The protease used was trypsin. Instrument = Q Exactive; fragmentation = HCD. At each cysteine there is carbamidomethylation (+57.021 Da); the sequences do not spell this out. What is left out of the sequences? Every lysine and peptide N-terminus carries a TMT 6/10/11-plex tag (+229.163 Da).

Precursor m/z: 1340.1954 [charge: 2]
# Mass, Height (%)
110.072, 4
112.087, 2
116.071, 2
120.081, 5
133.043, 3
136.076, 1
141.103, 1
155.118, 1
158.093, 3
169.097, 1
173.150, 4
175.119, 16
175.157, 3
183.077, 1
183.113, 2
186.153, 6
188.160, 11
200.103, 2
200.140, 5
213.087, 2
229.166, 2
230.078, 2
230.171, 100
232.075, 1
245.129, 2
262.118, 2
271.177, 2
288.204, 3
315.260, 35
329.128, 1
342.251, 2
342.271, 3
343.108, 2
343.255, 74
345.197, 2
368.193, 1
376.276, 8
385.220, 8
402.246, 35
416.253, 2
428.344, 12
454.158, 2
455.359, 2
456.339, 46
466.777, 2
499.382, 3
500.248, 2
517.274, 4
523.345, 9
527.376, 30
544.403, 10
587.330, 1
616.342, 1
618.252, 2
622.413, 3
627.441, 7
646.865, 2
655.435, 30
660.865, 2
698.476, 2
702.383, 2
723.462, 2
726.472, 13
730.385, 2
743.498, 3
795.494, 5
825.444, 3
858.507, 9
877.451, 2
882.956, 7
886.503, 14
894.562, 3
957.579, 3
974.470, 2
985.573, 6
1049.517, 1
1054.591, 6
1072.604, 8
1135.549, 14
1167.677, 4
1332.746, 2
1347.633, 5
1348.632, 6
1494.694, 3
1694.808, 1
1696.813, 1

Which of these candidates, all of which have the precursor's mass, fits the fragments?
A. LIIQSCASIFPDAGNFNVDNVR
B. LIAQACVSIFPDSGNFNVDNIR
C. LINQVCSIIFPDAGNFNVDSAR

Which one? B, LIAQACVSIFPDSGNFNVDNIR. Looking at matched b and y ions, we get 3 for A, 20 for B and 3 for C.

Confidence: 0.99
Peaks accounted for:
* 175.119 = y1+
* 288.204 = y2+
* 402.246 = y3+
* 517.274 = y4+
* 616.342 = y5+
* 730.385 = y6+
* 877.451 = y7+
* 1135.549 = y10+
* 1347.633 = y12+
* 1494.694 = y13+
* 1694.808 = y15+
* 343.255 = b1+
* 456.339 = b2+
* 527.376 = b3+
* 655.435 = b4+
* 726.472 = b5+
* 886.503 = b6+
* 985.573 = b7+
* 1072.604 = b8+
* 1332.746 = b10+
* 158.093 = y1-NH3+
* 271.177 = y2-NH3+
* 385.220 = y3-NH3+
* 500.248 = y4-NH3+
* 974.470 = y8-NH3+
* 1054.591 = b8-H2O+
* 1167.677 = b9-H2O+
* 315.260 = a1+
* 428.344 = a2+
* 499.382 = a3+
* 627.441 = a4+
* 698.476 = a5+
* 858.507 = a6+
* 957.579 = a7+
* 200.103 = AQ internal
* 213.087 = PD internal
* 230.078 = DN internal
* 232.075 = AC internal
* 245.129 = FP internal
* 262.118 = NF internal
* 618.252 = PDSGNF internal
* 112.087 = imm(R-NH3)
* 120.081 = imm(F)
* 133.043 = imm(C(cam))
* 230.171 = whole tag
* 1348.632 = y12+ isotope